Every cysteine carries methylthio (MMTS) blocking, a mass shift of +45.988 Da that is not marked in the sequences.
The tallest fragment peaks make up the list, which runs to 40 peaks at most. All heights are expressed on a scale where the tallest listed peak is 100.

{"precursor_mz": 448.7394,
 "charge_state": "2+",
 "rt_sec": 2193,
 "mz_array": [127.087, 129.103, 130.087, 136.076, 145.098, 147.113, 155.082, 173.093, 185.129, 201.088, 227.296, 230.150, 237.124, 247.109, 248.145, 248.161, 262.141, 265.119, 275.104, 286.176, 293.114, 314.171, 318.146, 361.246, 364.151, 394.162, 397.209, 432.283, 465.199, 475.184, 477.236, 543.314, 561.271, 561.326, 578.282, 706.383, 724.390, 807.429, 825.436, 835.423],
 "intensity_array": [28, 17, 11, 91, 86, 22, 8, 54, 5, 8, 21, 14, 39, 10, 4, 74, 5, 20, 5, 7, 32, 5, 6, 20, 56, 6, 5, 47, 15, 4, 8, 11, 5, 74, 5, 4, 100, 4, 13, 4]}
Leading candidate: ATYEAITK
ID confidence: 99%
Lower-ranked matches: none
Modifications: none; Theoretical neutral mass: 895.4651 Da; Precursor error: -0.9 ppm; Explained intensity: 91%; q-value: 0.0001; Order taken from the database: none
Ions assigned: {"147.113": "y1+", "248.161": "y2+", "361.246": "y3+", "432.283": "y4+", "561.326": "y5+", "724.390": "y6+", "825.436": "y7+", "173.093": "b2+", "465.199": "b4+", "129.103": "y1-H2O+", "130.087": "y1-NH3+", "230.150": "y2-H2O+", "543.314": "y5-H2O+", "706.383": "y6-H2O+", "807.429": "y7-H2O+", "155.082": "b2-H2O+", "318.146": "b3-H2O+", "145.098": "a2+", "185.129": "int. AI", "201.088": "int. EA", "237.124": "int. TY-CO", "247.109": "int. TY-H2O", "265.119": "int. TY", "275.104": "int. YE-H2O", "286.176": "int. AIT", "293.114": "int. YE", "314.171": "int. EAI", "364.151": "int. YEA", "394.162": "int. TYE", "477.236": "int. YEAI", "136.076": "imm(Y)"}

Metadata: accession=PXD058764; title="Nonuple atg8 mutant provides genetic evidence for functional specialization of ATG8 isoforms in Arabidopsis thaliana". Source species: Arabidopsis thaliana. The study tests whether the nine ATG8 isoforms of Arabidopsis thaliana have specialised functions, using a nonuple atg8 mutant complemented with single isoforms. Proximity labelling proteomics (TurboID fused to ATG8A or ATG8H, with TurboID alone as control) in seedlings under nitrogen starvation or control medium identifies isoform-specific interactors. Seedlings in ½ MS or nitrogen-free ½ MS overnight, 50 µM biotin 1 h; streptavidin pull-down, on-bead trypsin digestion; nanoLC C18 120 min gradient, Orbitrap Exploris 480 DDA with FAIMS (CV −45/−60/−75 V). The digesting enzyme was trypsin. Recorded with HCD fragmentation (instrument: Orbitrap Exploris 480).